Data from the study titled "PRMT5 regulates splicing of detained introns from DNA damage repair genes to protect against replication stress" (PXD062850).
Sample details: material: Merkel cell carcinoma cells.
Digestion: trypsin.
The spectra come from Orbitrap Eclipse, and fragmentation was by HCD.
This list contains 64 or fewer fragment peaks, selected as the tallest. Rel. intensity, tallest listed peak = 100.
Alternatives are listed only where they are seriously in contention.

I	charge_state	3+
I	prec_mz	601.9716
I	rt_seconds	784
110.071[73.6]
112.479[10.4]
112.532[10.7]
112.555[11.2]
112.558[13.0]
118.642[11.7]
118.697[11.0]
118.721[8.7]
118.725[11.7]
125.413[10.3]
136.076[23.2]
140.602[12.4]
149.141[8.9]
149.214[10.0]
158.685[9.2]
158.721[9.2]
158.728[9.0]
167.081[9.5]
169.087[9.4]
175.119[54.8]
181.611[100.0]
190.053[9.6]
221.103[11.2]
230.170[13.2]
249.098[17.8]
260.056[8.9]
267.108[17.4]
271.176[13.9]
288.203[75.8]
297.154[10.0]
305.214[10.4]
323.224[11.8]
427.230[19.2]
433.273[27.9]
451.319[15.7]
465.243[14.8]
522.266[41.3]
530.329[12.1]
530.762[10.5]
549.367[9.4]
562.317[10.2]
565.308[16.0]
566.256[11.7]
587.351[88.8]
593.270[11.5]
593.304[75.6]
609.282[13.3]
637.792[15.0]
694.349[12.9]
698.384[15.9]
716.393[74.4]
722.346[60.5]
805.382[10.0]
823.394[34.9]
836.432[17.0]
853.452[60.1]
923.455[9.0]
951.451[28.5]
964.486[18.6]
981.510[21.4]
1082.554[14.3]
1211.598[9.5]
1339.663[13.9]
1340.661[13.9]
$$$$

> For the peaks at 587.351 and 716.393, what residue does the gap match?
The step is 129.042; glutamate (E) has residue mass 129.043 and matches it.

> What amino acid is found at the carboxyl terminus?
R, that is, arginine.

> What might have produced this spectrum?
[TMTpro]-C[Carbamidomethyl]GAETQHEGLELR
Match confidence: 99%

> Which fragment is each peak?
mz,ion
110.07,imm(H)
175.12,y1+
249.10,internal HE-H2O
267.11,internal HE
271.18,y2-NH3+
288.20,y2+
305.21,tag ion
427.23,y7++
465.24,b1+
522.27,b2+
530.33,y4+
565.31,a3+
587.35,y5+
593.30,b3+
609.28,b8++
637.79,b9++
694.35,a4+
698.38,y6-H2O+
716.39,y6+
722.35,b4+
805.38,b5-H2O+
823.39,b5+
836.43,y7-NH3+
853.45,y7+
923.46,a6+
951.45,b6+
964.49,y8-NH3+
981.51,y8+
1082.55,y9+
1211.60,y10+
1339.66,y12+
1340.66,y12+ isotope

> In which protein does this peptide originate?
Guanine nucleotide-exchange factor SEC12 (PREB, Q9HCU5), residues 128 to 140.

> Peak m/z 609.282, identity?
The ion observed at m/z 609.282 is b8++. It represents the first 8 residues (CGAETQHE), charge 2+.

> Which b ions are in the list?
b1, b2, b3, b4, b5, b6, b8 and b9.

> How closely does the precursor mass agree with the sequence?
A theoretical m/z of 601.9708 puts the error at +1.3 ppm.